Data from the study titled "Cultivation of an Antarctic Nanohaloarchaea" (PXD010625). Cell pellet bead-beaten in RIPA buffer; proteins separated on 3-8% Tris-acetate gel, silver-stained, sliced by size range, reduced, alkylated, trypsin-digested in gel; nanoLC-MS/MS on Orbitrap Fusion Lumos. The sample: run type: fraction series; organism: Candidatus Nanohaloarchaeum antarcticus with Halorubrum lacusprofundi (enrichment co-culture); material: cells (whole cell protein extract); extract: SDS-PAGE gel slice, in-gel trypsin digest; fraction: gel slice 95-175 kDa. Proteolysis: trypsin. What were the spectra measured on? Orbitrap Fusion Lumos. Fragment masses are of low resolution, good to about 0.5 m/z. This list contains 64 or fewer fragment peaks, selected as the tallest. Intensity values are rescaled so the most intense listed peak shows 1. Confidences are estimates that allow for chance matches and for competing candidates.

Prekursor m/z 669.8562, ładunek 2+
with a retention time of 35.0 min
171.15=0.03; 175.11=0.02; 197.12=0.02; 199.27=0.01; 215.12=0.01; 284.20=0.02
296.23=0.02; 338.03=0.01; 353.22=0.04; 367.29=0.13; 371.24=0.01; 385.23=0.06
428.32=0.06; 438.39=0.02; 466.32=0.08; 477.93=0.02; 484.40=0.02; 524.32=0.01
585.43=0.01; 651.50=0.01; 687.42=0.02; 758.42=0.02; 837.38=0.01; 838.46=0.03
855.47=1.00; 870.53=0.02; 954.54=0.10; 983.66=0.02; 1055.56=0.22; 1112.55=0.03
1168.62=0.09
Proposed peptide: AVITVPAYFSDR
Posterior probability: 0.99
Close rivals: none in contention
Formula: C62H95N15O18
Mass error: -0.1 ppm
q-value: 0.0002
Neutral mass: 1337.698 Da
Order not fixed by the main ion series: A1-V2, P6-Y8, F9-D11
Labelled peaks:
175.11 y1
524.32 y4
855.47 y7
428.32 y7^2
954.54 y8
1055.56 y9
1168.62 y10
171.15 b2
284.20 b3
385.23 b4
484.40 b5
838.46 y7-17
367.29 b4-18
466.32 b5-18